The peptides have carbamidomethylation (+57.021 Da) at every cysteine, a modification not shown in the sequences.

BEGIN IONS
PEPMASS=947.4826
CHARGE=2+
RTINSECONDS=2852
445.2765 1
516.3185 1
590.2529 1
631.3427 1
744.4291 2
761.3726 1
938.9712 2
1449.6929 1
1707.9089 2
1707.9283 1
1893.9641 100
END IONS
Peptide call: DAGFQAFADKVLDAAVAGK, probability 0.90
Calculated mass: 1892.9632 Da; Mass error: -6.6 ppm; Share of listed intensity explained: 97%; Observed mass: 1892.951 Da; Stretches of unproven order: D1-A2, G3-A6, F7-V11, A15-K19
Labelled peaks: 1893.9641 parent | 1707.9089 y17 | 744.4291 y8 | 938.9712 parent-NH3 2+ | 1449.6929 b14 | 516.3185 y6 | 445.2765 y5 | 631.3427 y7 | 590.2529 b6

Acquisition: Species listed for the study: Saccharomyces cerevisiae and Escherichia coli str. K-12 substr. W3110. Conditions of this sample: extract: newly synthesised protein eluate (amino acid-blocked streptavidin beads). Proteins were cut into peptides with trypsin. These spectra were measured on Bruker Daltonics timsTOF series.